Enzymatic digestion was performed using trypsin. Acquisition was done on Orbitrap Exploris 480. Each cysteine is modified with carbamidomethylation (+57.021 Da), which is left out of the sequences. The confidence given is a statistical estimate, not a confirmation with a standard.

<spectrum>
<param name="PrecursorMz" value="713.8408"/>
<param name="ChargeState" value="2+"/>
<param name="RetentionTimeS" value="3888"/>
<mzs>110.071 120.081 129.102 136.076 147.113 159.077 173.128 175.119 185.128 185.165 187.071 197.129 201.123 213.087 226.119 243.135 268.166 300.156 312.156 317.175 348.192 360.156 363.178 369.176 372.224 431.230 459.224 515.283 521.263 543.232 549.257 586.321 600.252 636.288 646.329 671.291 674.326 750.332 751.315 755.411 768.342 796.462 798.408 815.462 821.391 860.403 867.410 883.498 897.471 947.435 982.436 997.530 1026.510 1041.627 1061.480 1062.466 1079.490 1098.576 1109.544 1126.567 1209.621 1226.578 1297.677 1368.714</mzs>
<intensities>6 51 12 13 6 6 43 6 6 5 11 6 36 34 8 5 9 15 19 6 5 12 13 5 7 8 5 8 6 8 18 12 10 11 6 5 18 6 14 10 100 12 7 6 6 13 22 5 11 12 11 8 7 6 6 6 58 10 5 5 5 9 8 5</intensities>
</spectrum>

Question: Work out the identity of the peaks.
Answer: 543.232 = y(4), 600.252 = y(5) +G, 671.291 = y(6) +A, 768.342 = y(7) +P, 867.410 = y(8) +V, 982.436 = y(9) +D, 1079.490 = y(10) +P, 201.123 = b(2) +SI, 348.192 = b(3) +F, 750.332 = y(7)-H2O, 751.315 = y(7)-NH3, 1061.480 = y(10)-H2O, 1062.466 = y(10)-NH3, 173.128 = a(2), 197.129 = internal-VP, 213.087 = internal-PD, 226.119 = internal-PAG, 268.166 = internal-VPA, 312.156 = internal-PDV, 360.156 = internal-FPD, 363.178 = internal-PAGH, 459.224 = internal-FPDV, 549.257 = internal-PAGHW, 636.288 = internal-PAGHWS, 110.071 = imm(H), 120.081 = imm(F)

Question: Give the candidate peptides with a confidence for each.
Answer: SIFPDVPAGHWSN
Reliability: high

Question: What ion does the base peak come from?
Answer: Identity of m/z 768.342: y(7) - the last 7 residues (PAGHWSN), charge 1+.

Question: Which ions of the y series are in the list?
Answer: y4, y5, y6, y7, y8, y9 and y10.

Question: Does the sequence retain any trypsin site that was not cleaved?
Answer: The peptide contains none.